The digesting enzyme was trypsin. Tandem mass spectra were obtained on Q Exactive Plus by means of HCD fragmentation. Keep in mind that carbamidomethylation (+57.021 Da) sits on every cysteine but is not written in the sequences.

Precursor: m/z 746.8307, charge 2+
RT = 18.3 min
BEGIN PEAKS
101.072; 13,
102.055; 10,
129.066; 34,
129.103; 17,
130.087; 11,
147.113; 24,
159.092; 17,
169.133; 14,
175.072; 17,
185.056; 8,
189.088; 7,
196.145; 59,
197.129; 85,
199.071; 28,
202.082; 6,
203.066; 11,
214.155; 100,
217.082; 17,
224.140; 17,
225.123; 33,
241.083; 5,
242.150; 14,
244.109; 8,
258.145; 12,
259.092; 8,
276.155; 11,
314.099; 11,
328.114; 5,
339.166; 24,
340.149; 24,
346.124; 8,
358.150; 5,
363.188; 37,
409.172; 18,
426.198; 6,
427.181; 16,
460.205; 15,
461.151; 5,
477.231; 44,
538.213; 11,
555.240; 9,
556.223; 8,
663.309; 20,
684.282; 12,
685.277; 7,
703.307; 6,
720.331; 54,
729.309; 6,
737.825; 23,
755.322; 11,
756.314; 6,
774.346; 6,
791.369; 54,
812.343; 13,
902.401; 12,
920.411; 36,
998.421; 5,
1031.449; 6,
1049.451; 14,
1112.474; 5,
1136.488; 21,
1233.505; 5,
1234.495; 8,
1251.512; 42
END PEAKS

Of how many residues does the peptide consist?
The peptide is 13 residues long.

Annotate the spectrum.
| m/z | ion |
|---|---|
| 214.155 | a2 |
| 720.331 | y6 |
| 791.369 | y7 |
| 477.231 | y4 |
| 1251.512 | y11 |
| 363.188 | y3 |
| 920.411 | y8 |
| 129.066 | AG internal |
| 225.123 | b2-NH3 |
| 199.071 | SE-H2O internal |
| 340.149 | b3-NH3 |
| 147.113 | y1 |
| 339.166 | b3-H2O |
| 737.825 | p-H2O(2+) |
| 1136.488 | y10 |
| 663.309 | y5 |
| 217.082 | SE internal |
| 175.072 | DS-CO internal |
| 159.092 | immonium W |
| 224.140 | b2-H2O |
| 129.103 | y1-H2O |
| 427.181 | b4-NH3 |
| 460.205 | y4-NH3 |
| 1049.451 | y9 |
| 242.150 | b2 |
| 812.343 | b8-H2O |
| 101.072 | a1 |
| 902.401 | y8-H2O |
| 258.145 | y2-H2O |
| 684.282 | b6-H2O |
| 203.066 | DS internal |
| 276.155 | y2 |
| 130.087 | y1-NH3 |
| 755.322 | b7-H2O |
| 102.055 | immonium E |
| 555.240 | b5-H2O |
| 244.109 | GW internal |
| 259.092 | EE internal |
| 185.056 | DS-H2O internal |
| 1234.495 | y11-NH3 |
| 556.223 | b5-NH3 |
| 346.124 | SEE internal |
| 189.088 | SE-CO internal |
| 1031.449 | y9-H2O |
| 202.082 | NS internal |
| 703.307 | y6-NH3 |
| 774.346 | y7-NH3 |
| 426.198 | b4-H2O |
| 328.114 | SEE-H2O internal |
| 998.421 | b9-H2O |
| 1233.505 | y11-H2O |
| 1112.474 | b10-H2O |
| 241.083 | EE-H2O internal |
| 358.150 | GWN internal |
| 461.151 | DSEE internal |

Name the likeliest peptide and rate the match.
QIDSEEAGWNSEK
Match probability: 0.99
Alternatives: -

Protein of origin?
Glutamine synthetase (glnA, A0A177MV67, Methylomonas methanica), residues 151 to 163 (other genes whose proteins hold it: 2).